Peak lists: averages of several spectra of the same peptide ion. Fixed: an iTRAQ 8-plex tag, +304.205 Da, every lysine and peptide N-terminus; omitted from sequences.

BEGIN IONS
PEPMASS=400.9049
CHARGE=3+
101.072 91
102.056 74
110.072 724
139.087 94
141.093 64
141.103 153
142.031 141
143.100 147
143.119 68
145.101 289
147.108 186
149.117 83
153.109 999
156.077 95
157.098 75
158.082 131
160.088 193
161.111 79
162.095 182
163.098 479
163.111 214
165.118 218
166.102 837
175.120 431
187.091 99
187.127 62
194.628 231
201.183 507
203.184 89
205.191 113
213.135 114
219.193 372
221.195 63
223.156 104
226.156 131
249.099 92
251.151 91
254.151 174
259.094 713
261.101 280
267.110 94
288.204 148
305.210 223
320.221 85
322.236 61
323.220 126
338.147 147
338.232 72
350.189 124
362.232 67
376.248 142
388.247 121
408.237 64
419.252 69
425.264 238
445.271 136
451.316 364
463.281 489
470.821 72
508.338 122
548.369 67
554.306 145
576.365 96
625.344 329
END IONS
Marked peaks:
102.056,Imm-E
110.072,Imm-H
175.120,y(1)+
213.135,y(3)++
288.204,y(2)+
305.210,tag ion
338.147,int(AEH)
408.237,y(3)-NH3+
425.264,y(3)+
445.271,b(2)-H2O+
463.281,b(2)+
548.369,a(3)+
554.306,y(4)+
576.365,b(3)+
625.344,y(5)+
Ranking: {"TGIAEHIR": 0.99}
Modifications: only the fixed ones | Monoisotopic mass: 1199.6929 Da | Intensity explained: 27% | Order not shown by the fragments: T1-G2

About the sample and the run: This sample is of Escherichia coli origin. These are HCD spectra.